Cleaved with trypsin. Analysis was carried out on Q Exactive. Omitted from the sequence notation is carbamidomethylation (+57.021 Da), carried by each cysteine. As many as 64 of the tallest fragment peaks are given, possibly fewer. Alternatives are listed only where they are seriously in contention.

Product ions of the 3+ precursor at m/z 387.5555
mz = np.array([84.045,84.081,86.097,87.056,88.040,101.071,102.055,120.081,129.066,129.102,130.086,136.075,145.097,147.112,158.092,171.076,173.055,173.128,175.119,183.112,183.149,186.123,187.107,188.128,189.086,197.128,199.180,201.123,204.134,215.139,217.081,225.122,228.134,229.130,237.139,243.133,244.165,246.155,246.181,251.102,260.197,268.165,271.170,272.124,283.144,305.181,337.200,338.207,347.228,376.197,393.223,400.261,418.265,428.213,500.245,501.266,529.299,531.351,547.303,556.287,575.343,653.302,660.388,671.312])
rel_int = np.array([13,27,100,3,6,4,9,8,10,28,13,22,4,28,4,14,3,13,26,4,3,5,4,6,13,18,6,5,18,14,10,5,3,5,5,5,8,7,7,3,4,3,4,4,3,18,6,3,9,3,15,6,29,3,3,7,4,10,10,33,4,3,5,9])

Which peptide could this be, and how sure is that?
TKDGVLEITGK
Confidence: high, 99%

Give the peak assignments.
147.11: y1
204.13: y2
305.18: y3
418.27: y4
547.30: y5
660.39: y6
501.27: b5
129.10: y1-H2O
130.09: y1-NH3
186.12: y2-H2O
187.11: y2-NH3
201.12: y4-NH3(2+)
529.30: y5-H2O
272.12: internal-DGV
84.05: Imm-E-H2O
84.08: Imm-K-NH3
86.10: Imm-L/I
88.04: Imm-D
102.06: Imm-E